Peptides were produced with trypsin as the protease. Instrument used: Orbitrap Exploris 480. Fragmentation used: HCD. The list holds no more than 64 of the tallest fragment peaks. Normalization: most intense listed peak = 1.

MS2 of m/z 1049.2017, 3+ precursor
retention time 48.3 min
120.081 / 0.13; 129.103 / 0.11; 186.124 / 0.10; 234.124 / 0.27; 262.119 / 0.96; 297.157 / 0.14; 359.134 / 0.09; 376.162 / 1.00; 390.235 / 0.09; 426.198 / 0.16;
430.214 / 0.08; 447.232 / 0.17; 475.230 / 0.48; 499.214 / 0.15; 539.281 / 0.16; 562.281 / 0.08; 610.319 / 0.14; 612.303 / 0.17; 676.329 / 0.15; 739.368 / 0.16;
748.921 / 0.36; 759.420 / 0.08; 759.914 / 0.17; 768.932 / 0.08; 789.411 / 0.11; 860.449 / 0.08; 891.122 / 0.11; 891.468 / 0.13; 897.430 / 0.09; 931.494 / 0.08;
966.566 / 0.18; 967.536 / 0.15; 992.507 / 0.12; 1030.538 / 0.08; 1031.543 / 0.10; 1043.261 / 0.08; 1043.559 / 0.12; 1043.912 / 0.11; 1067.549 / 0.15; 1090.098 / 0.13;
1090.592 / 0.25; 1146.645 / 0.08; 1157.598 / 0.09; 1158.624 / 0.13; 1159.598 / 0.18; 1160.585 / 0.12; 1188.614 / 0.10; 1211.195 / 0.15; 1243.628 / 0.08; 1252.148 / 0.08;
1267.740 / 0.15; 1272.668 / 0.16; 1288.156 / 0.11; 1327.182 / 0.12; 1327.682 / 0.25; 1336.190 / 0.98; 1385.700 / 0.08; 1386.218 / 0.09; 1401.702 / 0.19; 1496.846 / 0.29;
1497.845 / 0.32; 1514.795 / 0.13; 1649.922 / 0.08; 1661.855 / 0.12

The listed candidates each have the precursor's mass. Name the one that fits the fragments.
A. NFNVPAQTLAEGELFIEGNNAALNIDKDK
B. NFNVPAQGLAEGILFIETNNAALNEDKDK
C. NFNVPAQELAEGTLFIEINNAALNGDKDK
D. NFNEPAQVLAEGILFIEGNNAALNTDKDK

C = NFNVPAQELAEGTLFIEINNAALNGDKDK. Compare the matched b and y ions: 11 for A, 9 for B, 17 for C and 6 for D.

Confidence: 0.99
Explained peaks: 120.081 (immonium F); 129.103 (y1-H2O); 234.124 (a2); 262.119 (b2); 297.157 (int PAQ); 359.134 (b3-NH3); 376.162 (b3); 390.235 (y3); 426.198 (int PAQE); 475.230 (b4); 539.281 (int PAQEL); 562.281 (y5); 610.319 (int PAQELA); 676.329 (y6); 789.411 (y7); 860.449 (y8); 931.494 (y9); 1031.543 (y19++); 1243.628 (y23-NH3++); 1252.148 (y23++); 1272.668 (y12); 1327.182 (y25-H2O++); 1327.682 (y25-NH3++); 1336.190 (y25++); 1385.700 (y26++); 1401.702 (y13); 1514.795 (y14); 1661.855 (y15)
Probably co-isolated: SPEANIIKLPNISASIPQLKEAIAELQEK (3+, m/z 1048.93): 499.214 (b5); 612.303 (b6); 966.566 (b9); 1030.538 (y9); 1496.846 (y13)